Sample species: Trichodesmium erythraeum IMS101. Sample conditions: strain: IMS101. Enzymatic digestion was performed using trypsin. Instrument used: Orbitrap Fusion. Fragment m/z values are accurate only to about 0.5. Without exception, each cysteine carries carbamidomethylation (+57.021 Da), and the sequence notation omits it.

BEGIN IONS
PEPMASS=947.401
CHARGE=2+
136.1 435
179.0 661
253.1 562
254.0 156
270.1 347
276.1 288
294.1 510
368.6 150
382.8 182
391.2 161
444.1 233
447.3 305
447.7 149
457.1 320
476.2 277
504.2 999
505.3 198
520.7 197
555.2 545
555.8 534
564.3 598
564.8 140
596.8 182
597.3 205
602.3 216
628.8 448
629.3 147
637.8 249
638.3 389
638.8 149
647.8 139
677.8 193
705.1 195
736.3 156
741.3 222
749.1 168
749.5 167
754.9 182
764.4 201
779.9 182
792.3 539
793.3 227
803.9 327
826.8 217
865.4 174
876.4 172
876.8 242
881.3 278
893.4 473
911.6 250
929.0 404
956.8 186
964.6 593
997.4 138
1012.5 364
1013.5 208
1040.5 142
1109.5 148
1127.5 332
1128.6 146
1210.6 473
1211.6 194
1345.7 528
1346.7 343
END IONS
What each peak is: y1 +C 179.0 | y2 +D 294.1 | y3 +Y 457.1 | b2 +LR 270.1 | b4 +PH 504.2 | b6 +PY 764.4 | b7 +E 893.4 | b7²⁺ 447.3 | b8 +F 1040.5 | b8²⁺ 520.7 | b9 +S 1127.5 | b9²⁺ 564.3 | b10²⁺ +M[+15.9949] 637.8 | y2-H2O 276.1 | b2-NH3 253.1 | b7-NH3 876.4 | b9-H2O 1109.5 | a4 476.2 | a6 736.3 | a7 865.4 | immonium Y 136.1 | b4 isotope 505.3 | b9 isotope 1128.6
Matches:
1. LRPHPYEFSM[+15.9949]YYDC: 0.99
PTMs: oxidation on M10
Elemental formula: C86H116N20O25S2
Theoretical neutral mass: 1892.7862 Da
Cleavages seen: 10 of 13
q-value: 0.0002
Source protein: Glutamine synthetase (Tery_3834, Q10XZ7)
Residues: 460-473
Neutral mass: 1892.787 Da
Stretches of unproven order: L1-R2, P3-H4, P5-Y6